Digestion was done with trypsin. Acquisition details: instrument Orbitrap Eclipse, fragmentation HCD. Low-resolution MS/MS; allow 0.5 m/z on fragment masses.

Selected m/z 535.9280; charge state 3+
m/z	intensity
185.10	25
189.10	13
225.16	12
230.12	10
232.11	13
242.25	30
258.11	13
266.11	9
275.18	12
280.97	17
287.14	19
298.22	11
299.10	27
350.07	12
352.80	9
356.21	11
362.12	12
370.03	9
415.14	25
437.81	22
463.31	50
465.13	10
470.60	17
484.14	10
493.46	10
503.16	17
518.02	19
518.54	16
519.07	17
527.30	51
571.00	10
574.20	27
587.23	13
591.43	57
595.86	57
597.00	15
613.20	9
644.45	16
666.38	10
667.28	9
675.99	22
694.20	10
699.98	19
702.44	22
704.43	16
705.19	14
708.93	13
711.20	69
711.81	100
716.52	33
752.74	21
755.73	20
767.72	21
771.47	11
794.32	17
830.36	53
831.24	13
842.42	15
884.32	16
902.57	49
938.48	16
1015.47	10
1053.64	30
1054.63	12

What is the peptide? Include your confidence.
1. AIAC[Carbamidomethyl]HDSFIQTSQK, high, 99%

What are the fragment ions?
711.81 (y12++), 591.43 (y5), 595.86 (y10++), 527.30 (y9++), 463.31 (y4), 902.57 (b8), 1053.64 (y9), 185.10 (b2), 675.99 (y11++), 938.48 (y8), 704.43 (y6), 275.18 (y2), 1054.63 (y9 isotope), 362.12 (y3), 1015.47 (b9), 666.38 (b12++)

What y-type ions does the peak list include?
y2, y3, y4, y5, y6, y8, y9, y10, y11 and y12.